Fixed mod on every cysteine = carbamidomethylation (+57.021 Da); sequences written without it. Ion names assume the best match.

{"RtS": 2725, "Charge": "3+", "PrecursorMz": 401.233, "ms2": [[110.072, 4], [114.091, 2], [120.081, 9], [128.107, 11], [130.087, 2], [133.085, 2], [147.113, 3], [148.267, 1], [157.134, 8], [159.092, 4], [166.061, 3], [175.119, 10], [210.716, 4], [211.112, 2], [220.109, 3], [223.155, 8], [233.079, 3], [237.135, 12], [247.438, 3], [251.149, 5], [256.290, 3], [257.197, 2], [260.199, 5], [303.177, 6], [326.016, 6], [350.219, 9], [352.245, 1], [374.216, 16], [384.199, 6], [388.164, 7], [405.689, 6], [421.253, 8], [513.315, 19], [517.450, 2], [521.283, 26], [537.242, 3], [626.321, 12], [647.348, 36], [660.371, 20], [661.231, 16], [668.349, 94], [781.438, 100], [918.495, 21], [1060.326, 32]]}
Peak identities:
m/z 175.119: y1 +R
m/z 303.177: y2 +Q
m/z 374.216: y3 +A
m/z 521.283: y4 +F
m/z 668.349: y5 +F
m/z 781.438: y6 +I
m/z 918.495: y7 +H
m/z 421.253: b4
m/z 157.134: a2
m/z 223.155: int HI-28
m/z 237.135: int VH
m/z 251.149: int HI
m/z 350.219: int LVH
m/z 110.072: Imm-H
m/z 120.081: Imm-F
Possible sequences:
* ALVHIFFAQR 99%
Formula: C58H88N16O12
Calculated mass: 1200.6768 Da
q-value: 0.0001
Protein's organism: Chlamydomonas reinhardtii
Order taken from the database: A1-V3

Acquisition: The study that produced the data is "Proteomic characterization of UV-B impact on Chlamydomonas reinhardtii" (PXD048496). Species of origin: Chlamydomonas reinhardtii. The sample: material: cells, membrane-enriched pellet; treatment: UV-B; time: 16 h; medium: High Salt Medium. Enzymatic digestion was performed using trypsin. The instrument was Q Exactive HF.